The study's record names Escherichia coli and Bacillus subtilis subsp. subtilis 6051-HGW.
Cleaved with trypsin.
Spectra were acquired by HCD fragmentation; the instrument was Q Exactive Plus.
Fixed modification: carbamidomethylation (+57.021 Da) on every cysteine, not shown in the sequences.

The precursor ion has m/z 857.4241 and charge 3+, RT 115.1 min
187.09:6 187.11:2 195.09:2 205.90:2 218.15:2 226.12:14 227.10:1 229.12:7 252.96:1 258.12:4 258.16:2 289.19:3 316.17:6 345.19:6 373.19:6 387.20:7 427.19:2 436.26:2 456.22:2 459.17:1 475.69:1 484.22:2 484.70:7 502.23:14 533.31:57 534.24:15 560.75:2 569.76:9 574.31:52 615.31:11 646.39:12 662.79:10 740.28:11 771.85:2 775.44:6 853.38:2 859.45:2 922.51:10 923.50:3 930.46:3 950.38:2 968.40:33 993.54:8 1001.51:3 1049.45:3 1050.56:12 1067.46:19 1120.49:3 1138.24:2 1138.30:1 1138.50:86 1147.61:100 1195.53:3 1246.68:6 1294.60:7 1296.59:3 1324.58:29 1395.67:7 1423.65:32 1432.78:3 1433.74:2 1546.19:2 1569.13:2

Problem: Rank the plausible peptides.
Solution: HGVESN[Deamidated]DIDVAWVPGAFEIPFAAK (0.90)

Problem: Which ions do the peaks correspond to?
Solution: {"1147.61": "y11", "1138.50": "b11", "533.31": "y5", "574.31": "y11^2", "968.40": "b9", "1423.65": "b13", "1324.58": "b12", "1067.46": "b10", "534.24": "b10^2", "226.12": "internal PGA", "502.23": "internal PGAFE", "1050.56": "y10", "646.39": "y6", "740.28": "b7", "922.51": "y8", "662.79": "b12^2", "569.76": "b11^2", "993.54": "y9", "229.12": "internal VE", "387.20": "internal PFAA", "484.70": "b9^2", "775.44": "y7", "373.19": "internal PGAF", "1246.68": "y12", "316.17": "internal PFA", "258.12": "internal AW", "1049.45": "b10-18", "289.19": "y3", "1296.59": "a12", "1120.49": "b11-18", "1432.78": "y13", "950.38": "b9-18", "218.15": "y2", "859.45": "y16^2", "436.26": "y4", "195.09": "b2", "427.19": "b8^2", "560.75": "b11-18^2", "475.69": "b9-18^2"}

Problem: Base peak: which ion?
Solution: The peak at m/z 1147.61 is the ion y11, which here means the last 11 residues (PGAFEIPFAAK), charge 1+.

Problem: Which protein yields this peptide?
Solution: 6,7-dimethyl-8-ribityllumazine synthase (ribH, A0A0A0TWP5, Bacillus subtilis), residues 41 to 64.

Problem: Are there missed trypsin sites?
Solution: No.

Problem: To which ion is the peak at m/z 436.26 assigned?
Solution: The annotation at m/z 436.26 is y4, which stands for the last 4 residues (FAAK), charge 1+.